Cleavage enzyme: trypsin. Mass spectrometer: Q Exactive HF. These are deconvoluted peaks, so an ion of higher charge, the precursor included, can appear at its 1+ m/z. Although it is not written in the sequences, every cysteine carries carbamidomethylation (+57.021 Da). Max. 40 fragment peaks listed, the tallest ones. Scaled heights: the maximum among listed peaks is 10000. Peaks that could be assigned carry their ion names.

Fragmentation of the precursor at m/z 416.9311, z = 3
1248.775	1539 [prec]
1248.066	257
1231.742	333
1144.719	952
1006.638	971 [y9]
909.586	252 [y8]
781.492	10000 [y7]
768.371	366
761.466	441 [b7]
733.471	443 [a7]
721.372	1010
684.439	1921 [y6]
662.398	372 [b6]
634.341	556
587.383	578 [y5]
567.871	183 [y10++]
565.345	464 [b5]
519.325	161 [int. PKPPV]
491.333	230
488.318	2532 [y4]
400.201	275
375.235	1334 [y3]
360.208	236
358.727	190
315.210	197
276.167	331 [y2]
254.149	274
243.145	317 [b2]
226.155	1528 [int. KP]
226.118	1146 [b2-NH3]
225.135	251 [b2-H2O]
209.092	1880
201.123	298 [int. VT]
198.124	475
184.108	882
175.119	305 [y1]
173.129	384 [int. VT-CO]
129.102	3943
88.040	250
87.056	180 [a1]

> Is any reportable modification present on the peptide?
Nope.

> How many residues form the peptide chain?
11 residues long.

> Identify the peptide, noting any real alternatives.
NKPKPPVIVTR
Confidence: 0.99

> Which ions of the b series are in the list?
b2, b5, b6 and b7.

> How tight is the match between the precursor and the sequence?
Calculated m/z: 416.9311; error: +0.1 ppm.